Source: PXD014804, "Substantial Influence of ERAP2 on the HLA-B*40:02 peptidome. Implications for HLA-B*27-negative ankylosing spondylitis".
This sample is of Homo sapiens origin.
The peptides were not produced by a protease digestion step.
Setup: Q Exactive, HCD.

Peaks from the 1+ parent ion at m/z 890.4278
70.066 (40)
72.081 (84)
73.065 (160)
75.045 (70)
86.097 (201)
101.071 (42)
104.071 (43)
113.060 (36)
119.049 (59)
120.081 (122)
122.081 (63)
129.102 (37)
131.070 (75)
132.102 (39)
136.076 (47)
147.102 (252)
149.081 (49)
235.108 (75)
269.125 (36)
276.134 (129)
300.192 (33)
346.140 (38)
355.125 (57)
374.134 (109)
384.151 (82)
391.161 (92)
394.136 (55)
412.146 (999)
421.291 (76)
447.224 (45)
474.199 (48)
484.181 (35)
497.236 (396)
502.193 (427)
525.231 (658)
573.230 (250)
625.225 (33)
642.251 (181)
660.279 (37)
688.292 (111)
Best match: (pyro)-QEGGGLYAL
Certainty: 0.99
Modified residues: cyclisation to pyroglutamate on the N-terminus
Calculated mass: 889.4181 Da
Precursor error: +2.7 ppm
Share of listed intensity explained: 50%
Bonds covered: 5 of 8
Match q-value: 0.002
From protein: 26S proteasome non-ATPase regulatory subunit 1 (PSMD1, Q99460)
Location: 438-446
Protein's organism: Homo sapiens
Measured neutral mass: 889.421 Da
Order not fixed by the main ion series: Q1-G4
Peak annotations:
70.066 (40) = ?
72.081 (84) = ?
73.065 (160) = ?
75.045 (70) = ?
86.097 (201) = immonium L/I
101.071 (42) = immonium Q
104.071 (43) = ?
113.060 (36) = ?
119.049 (59) = ?
120.081 (122) = ?
122.081 (63) = ?
129.102 (37) = ?
131.070 (75) = ?
132.102 (39) = y1+
136.076 (47) = immonium Y
147.102 (252) = ?
149.081 (49) = ?
235.108 (75) = ?
269.125 (36) = ?
276.134 (129) = ?
300.192 (33) = ?
346.140 (38) = ?
355.125 (57) = b4+
374.134 (109) = ?
384.151 (82) = a5+
391.161 (92) = ?
394.136 (55) = b5-H2O+
412.146 (999) = b5+
421.291 (76) = ?
447.224 (45) = ?
474.199 (48) = ?
484.181 (35) = ?
497.236 (396) = a6+
502.193 (427) = ?
525.231 (658) = b6+
573.230 (250) = ?
625.225 (33) = ?
642.251 (181) = ?
660.279 (37) = ?
688.292 (111) = b7+